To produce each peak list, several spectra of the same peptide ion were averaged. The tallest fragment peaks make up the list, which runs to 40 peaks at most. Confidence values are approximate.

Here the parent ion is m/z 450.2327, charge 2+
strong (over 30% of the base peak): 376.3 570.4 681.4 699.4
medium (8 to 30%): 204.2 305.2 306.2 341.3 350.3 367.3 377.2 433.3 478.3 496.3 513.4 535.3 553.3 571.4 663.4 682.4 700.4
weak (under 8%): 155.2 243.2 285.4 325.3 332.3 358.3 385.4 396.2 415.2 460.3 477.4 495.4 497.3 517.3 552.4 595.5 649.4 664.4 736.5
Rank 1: SIEGHATGK - 0.99
Modifications: none; Elemental formula: C37H62N12O14; Theoretical neutral mass: 898.4508 Da; Explained intensity: 67%; Residues the ladder does not order: S1-I2, G8-K9
Identified fragments:
mz,ion
204.2,y2
305.2,y3
376.3,y4
513.4,y5
570.4,y6
699.4,y7
350.3,y7 2+
595.5,b6
358.3,y4-H2O
495.4,y5-H2O
552.4,y6-H2O
553.3,y6-NH3
681.4,y7-H2O
341.3,y7-H2O 2+
496.3,y5-NH3 or a5
571.4,y6 M+1
700.4,y7 M+1

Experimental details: Material from Zea mays was analysed. The fragments were produced by HCD. Low-resolution MS/MS; allow 0.5 m/z on fragment masses.